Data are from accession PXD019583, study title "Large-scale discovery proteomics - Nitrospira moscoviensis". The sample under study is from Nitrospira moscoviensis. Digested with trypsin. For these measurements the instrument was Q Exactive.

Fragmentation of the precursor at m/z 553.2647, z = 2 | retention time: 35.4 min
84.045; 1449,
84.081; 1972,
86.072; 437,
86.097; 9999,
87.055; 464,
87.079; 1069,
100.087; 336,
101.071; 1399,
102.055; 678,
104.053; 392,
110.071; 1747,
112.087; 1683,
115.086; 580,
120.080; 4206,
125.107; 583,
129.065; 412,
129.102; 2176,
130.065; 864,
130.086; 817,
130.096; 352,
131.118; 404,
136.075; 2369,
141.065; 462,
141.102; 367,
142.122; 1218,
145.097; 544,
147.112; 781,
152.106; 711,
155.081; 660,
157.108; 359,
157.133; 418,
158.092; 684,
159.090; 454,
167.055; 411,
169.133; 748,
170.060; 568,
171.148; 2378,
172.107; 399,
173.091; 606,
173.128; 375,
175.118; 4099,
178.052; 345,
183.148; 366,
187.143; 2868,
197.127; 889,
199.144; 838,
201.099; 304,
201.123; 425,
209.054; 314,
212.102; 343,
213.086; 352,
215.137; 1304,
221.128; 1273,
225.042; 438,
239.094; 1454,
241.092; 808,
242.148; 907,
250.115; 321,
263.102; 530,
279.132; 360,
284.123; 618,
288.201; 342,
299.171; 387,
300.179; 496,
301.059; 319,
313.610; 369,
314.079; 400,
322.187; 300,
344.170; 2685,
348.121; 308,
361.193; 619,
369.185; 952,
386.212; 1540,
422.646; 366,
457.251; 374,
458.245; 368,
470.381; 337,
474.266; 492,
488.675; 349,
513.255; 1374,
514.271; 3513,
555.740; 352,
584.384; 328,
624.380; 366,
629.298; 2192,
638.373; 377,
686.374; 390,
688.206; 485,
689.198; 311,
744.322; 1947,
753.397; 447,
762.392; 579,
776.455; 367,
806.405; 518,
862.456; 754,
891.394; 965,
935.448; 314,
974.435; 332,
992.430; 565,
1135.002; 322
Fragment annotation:
- 175.118: y1
- 386.212: y3
- 457.251: y4
- 514.271: y5
- 629.298: y6
- 744.322: y7
- 891.394: y8
- 992.430: y9
- 215.137: b2
- 157.108: y1-H2O
- 158.092: y1-NH3
- 369.185: y3-NH3
- 974.435: y9-H2O
- 197.127: b2-H2O
- 187.143: a2
- 86.097: imm. L/I
- 87.055: imm. N
- 112.087: imm. R-NH3
- 120.080: imm. F
Peptide call: LTFDDGAPNR
Match confidence: near certain, 99%
Alternative assignments: none
PTMs: none | Chemical formula: C47H72N14O17 | Monoisotopic mass: 1104.5200 Da | Matched intensity: 42% | Bond coverage: 8 of 9 | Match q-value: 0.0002 | Organism: Nitrospira moscoviensis | Neutral mass: 1104.515 Da | Residues whose order the peaks leave open: P8-N9